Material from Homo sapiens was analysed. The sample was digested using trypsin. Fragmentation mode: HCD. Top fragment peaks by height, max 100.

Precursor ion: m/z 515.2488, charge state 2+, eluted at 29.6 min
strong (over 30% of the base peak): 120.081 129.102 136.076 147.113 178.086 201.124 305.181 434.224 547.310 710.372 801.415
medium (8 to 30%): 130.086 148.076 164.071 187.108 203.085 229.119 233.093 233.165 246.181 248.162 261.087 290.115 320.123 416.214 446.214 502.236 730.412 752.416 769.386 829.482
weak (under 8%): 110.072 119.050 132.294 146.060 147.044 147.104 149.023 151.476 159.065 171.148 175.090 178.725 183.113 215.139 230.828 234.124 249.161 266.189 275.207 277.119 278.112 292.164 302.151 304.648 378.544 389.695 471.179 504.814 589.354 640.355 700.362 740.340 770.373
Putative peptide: (+42.01)-YNYIEGTK 0.99
Intensity explained: 50%
Bonds covered: 6 of 7
Source protein: Cytosolic non-specific dipeptidase (CNDP2, Q96KP4)
Organism: Homo sapiens
Neutral mass: 1028.483 Da
Peak assignments: [(129.102, "y1-H2O"), (130.086, "y1-NH3"), (136.076, "imm. Y"), (147.113, "y1"), (178.086, "a1"), (248.162, "y2"), (278.112, "int. NY"), (305.181, "y3"), (320.123, "b2"), (416.214, "y4-H2O"), (434.224, "y4"), (547.310, "y5"), (710.372, "y6")]